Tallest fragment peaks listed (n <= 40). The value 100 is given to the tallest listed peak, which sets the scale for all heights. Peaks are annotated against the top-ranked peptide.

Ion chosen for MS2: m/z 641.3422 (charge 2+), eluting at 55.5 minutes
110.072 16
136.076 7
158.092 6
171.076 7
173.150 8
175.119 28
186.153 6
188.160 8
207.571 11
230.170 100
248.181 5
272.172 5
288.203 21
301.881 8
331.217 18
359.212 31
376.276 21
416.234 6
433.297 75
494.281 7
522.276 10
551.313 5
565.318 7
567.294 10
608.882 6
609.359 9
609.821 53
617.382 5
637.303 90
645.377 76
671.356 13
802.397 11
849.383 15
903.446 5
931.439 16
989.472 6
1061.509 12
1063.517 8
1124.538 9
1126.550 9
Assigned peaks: intact tag (230.170) | b3 (637.303) | y4 (645.377) | y2 (433.297) | b1 (359.212) | y1 (376.276) | a1 (331.217) | b5 (849.383) | b2 (522.276) | a2 (494.281) | imm Y (136.076)
Likeliest peptide: [TMT6plex]-EYDPDGK[TMT6plex] (high)
Modified residues: a TMT 6/10/11-plex tag on the N-terminus and a TMT 6/10/11-plex tag on K7 | Formula: C51[13C]8H90N10[15N]2O19 | Monoisotopic mass: 1280.6654 Da | Error: +3.4 ppm | Cleavages seen: 5 of 6 | Residues the ladder does not order: P4-D5

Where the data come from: Organism: Mus musculus. The study examines sex differences in mouse heart proteomes across the genetically diverse Collaborative Cross founder strains, in four core genotypes mice separating hormonal from chromosomal effects, and in embryonic day 9.5 hearts. Adult hearts were quantified with TMT 10-plex sets mixing sexes and strains or genotypes; embryonic hearts were analysed label-free. Sample details: material: heart; mixed conditions: sexes and strains or genotypes in one TMT set; fraction: 3. Proteins were subjected to digestion with trypsin. Instrument = Q Exactive HF; fragmentation = HCD.